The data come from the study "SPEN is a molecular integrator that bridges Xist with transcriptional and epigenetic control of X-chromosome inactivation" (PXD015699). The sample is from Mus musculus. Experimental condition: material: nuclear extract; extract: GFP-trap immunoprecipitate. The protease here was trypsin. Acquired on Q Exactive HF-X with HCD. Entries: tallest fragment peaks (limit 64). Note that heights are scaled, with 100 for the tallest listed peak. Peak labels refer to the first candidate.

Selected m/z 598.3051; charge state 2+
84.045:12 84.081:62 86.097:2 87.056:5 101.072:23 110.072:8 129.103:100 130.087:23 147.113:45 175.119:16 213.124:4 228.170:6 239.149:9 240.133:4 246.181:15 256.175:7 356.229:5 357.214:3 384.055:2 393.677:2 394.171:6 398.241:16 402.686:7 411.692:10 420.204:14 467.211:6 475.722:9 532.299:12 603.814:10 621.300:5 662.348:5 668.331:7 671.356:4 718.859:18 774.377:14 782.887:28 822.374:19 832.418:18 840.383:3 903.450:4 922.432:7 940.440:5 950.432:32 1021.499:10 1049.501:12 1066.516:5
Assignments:
ion	m/z
y1	147.113
y2	246.181
y6	662.348
y8	940.440
b2	256.175
b5	621.300
b7	822.374
b7++	411.692
b8	950.432
b8++	475.722
b9	1049.501
y1-H2O	129.103
y1-NH3	130.087
y2-H2O	228.170
y3-H2O	356.229
y3-NH3	357.214
y8-H2O	922.432
b2-NH3	239.149
b7-H2O++	402.686
b8-NH3++	467.211
Imm-Q-NH3	84.045
Imm-K-NH3	84.081
Imm-N	87.056
Imm-Q	101.072
Proposed sequence: VRYDSSNQVK
ID confidence: confident, 99%
Elemental formula: C50H82N16O18
Bonds covered: 6 of 9
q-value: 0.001
Protein's organism: Mus musculus
Measured neutral mass: 1194.596 Da